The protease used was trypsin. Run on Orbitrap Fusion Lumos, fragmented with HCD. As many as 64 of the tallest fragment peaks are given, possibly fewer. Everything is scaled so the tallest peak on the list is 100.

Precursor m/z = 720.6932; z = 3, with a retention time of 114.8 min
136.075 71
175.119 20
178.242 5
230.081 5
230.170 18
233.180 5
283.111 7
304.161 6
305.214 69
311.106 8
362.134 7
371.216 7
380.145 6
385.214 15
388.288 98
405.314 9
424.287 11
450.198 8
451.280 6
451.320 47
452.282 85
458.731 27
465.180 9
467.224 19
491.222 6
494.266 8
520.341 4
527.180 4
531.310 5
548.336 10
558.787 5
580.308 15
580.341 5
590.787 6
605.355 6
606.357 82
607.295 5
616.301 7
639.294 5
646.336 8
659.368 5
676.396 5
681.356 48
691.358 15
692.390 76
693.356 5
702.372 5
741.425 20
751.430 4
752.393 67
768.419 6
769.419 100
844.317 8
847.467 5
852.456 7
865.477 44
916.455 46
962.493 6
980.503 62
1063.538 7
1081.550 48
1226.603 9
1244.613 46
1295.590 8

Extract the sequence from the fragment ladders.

Precursor neutral mass is 2159.058 Da (m/z 720.6932, charge state 3+).

Reading from the C-terminal end, the y series starts at water plus a proton (19.018):
y1 175.119: +156.101 = R
y2 304.161: +129.042 = E
y3 467.224: +163.063 = Y
y4 580.308: +113.084 = L/I
y5 681.356: +101.048 = T
y6 752.393: +71.037 = A
y7 865.477: +113.084 = L/I
y8 980.503: +115.026 = D
y9 1081.550: +101.047 = T
y10 1244.613: +163.063 = Y
Mass difference, last y ion to MH+: 915.45 = an unassigned stretch

From a start of one proton (1.007), the b ions read from the N-terminal end:
b1 452.282: +451.275 = F with the terminal +304.21
b3 606.357: +154.075 = tentatively G + P, order unknown
b4 769.419: +163.062 = Y
b5 916.455: +147.036 = M(+15.99)
b(n) 1295.590: +379.135 = an unassigned stretch

So far the sequence reads (tmtpro)-F(154.075 Da)YM(ox)YTDLATLYER, with masses in place of the unread parts. Each L may be isoleucine.

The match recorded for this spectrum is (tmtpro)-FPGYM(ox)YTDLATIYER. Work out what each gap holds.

154.075: PG, 154.074 by calculation
The whole peptide comes to 2159.057 Da, against 2159.058 measured.

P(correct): 0.99
Annotation: 175.119 y1; 304.161 y2; 467.224 y3; 580.308 y4; 681.356 y5; 752.393 y6; 865.477 y7; 980.503 y8; 1081.550 y9; 1244.613 y10; 452.282 b1; 606.357 b3; 769.419 b4; 916.455 b5; 1295.590 b8; 450.198 y3-NH3; 847.467 y7-H2O; 962.493 y8-H2O; 1063.538 y9-H2O; 1226.603 y10-H2O; 852.456 b5-CH4SO; 424.287 a1; 741.425 a4; 283.111 int YM(ox)-CO; 311.106 int YM(ox); 362.134 int YTD-H2O; 380.145 int YTD; 465.180 int PGYM(ox); 527.180 int M(ox)YTD; 136.075 Imm-Y; 305.214 tag ion